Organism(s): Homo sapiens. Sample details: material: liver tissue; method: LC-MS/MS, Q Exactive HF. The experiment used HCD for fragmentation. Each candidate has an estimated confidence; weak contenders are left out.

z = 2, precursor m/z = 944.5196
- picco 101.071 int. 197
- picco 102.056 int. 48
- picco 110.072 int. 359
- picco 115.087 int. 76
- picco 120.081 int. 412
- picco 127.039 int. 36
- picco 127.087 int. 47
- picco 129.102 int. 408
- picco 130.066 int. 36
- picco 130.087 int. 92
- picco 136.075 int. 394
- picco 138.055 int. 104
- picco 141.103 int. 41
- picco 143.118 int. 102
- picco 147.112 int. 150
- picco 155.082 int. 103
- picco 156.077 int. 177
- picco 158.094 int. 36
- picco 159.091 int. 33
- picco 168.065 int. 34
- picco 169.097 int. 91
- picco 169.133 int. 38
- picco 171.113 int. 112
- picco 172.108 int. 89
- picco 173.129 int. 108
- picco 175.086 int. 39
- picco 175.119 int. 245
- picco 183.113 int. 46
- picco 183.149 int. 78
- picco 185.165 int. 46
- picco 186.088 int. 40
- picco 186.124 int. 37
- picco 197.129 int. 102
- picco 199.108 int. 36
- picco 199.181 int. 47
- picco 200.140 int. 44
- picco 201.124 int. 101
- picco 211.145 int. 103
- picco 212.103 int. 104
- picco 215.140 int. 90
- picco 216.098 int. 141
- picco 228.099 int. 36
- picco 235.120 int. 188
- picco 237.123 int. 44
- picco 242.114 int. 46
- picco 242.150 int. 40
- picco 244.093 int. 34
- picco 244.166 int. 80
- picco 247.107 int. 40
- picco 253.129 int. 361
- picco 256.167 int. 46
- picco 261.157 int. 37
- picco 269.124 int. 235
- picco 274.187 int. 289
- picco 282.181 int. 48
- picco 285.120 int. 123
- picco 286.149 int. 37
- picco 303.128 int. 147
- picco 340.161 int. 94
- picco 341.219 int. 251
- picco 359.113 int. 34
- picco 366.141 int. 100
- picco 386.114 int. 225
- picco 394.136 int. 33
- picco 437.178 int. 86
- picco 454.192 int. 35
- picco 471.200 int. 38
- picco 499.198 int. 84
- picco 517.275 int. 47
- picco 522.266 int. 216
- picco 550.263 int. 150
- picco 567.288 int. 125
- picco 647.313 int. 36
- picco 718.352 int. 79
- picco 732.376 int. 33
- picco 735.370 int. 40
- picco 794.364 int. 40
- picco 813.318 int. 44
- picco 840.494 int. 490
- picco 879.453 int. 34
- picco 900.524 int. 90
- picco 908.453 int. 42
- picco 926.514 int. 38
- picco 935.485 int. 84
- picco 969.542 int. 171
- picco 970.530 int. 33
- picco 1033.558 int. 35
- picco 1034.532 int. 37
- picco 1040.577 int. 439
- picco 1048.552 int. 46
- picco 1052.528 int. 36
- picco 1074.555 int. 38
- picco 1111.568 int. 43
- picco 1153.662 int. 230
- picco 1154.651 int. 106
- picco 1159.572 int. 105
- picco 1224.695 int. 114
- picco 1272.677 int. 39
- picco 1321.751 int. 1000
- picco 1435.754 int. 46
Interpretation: IAGGPGNPALAEPLIQN[Deamidated]VR
Probability correct: 0.75
Next best: IAGGPGNPALAEPLIQ[Deamidated]NVR, probability 0.20
Protein match: Carbamoyl-phosphate synthase [ammonia], mitochondrial (CPS1, P31327) | Position in protein: 261-279 | Taxon: Homo sapiens | Precursor neutral mass: 1887.025 Da
Fragment ions (first sequence): 101.071 (immonium Q), 102.056 (immonium E), 158.094 (y1-17), 175.119 (y1), 186.088 (internal-AGG), 212.103 (internal-GGP), 242.150 (b3), 256.167 (internal-ALA), 269.124 (internal-PGN), 274.187 (y2), 282.181 (internal-PAL), 340.161 (internal-GNPA), 517.275 (y4), 550.263 (b7-17), 567.288 (b7), 647.313 (b8-17), 718.352 (b9-17), 735.370 (b9), 840.494 (y7), 879.453 (y18-17(2+)), 969.542 (y8), 1040.577 (y9), 1048.552 (b12), 1153.662 (y10), 1224.695 (y11), 1321.751 (y12)